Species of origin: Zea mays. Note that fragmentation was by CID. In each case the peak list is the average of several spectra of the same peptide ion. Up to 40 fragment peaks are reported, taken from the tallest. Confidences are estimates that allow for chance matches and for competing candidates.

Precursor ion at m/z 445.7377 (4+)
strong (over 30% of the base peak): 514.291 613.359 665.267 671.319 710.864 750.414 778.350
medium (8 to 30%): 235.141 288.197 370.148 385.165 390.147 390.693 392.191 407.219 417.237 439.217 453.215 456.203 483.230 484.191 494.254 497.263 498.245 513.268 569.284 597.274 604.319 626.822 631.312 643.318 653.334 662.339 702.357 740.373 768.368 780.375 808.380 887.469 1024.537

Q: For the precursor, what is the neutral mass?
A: 1778.922 Da, obtained as 4 × (m/z − 1.00728).

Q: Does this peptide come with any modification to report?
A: Nope.

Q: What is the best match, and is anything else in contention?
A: {"YVPPALDHHHVPELR": "99%"}

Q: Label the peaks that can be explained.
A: 235.14 a(2), 288.20 y(2), 390.15 internal DHH, 417.24 y(3), 494.25 internal PPALD, 497.26 y(4)-NH3, 498.25 b(13)³⁺, 514.29 y(4), 613.36 y(5), 626.82 y(10)²⁺, 631.31 internal PPALDH, 653.33 y(11)-H2O²⁺, 662.34 y(11)²⁺, 671.32 internal PALDHH, 702.36 y(12)-NH3²⁺, 710.86 y(12)²⁺, 750.41 y(6), 887.47 y(7), 1024.54 y(8)